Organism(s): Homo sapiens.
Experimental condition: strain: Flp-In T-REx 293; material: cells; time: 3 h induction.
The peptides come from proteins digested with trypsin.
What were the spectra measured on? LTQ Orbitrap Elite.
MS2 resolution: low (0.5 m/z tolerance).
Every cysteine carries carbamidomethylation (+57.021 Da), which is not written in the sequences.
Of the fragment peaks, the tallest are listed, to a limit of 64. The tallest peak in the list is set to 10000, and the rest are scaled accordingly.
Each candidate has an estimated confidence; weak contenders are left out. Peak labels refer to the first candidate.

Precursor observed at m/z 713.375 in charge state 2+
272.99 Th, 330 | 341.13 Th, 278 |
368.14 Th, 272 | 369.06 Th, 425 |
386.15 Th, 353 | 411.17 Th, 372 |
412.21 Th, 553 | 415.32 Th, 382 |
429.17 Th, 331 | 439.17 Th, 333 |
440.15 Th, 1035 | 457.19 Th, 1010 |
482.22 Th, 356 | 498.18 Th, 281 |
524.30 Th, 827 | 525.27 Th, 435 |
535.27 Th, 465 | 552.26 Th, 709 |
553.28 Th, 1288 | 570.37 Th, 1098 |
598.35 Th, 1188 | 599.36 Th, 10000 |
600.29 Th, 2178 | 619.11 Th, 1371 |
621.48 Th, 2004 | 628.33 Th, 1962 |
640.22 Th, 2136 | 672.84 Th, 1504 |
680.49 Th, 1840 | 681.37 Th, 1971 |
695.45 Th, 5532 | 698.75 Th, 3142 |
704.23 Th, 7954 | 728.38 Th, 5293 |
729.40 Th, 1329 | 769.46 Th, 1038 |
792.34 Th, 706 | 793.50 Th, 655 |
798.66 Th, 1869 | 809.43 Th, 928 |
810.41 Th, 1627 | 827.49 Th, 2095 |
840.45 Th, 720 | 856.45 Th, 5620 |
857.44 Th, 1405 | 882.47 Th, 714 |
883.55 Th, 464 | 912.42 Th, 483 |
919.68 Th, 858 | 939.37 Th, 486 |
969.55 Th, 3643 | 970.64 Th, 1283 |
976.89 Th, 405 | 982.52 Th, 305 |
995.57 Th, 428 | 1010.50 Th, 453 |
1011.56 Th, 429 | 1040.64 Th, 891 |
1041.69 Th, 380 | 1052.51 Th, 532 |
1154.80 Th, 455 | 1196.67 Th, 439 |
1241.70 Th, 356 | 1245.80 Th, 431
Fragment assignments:
415.32	y(3)
599.36	y(5)
728.38	y(6)
856.45	y(7)
969.55	y(8)
1040.64	y(9)
1241.70	y(11)
621.48	y(11)^2+
386.15	b(4)
457.19	b(5)
570.37	b(6)
827.49	b(8)
1011.56	b(10)
368.14	b(4)-H2O
369.06	b(4)-NH3
439.17	b(5)-H2O
440.15	b(5)-NH3
552.26	b(6)-H2O
553.28	b(6)-NH3
680.49	b(7)-H2O
681.37	b(7)-NH3
809.43	b(8)-H2O
810.41	b(8)-NH3
704.23	prec-H2O^2+
600.29	y(5) 13C
729.40	y(6) 13C
857.44	y(7) 13C
970.64	y(8) 13C
1041.69	y(9) 13C
First choice: LASNALQEPSSFR[+6.0201] (confidence 99%)
Monoisotopic mass: 1424.7355 Da | Matched intensity: 64% | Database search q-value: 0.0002 | Observed mass: 1424.735 Da | Order taken from the database: L1-A2, S3-N4, P9-S10, S11-R13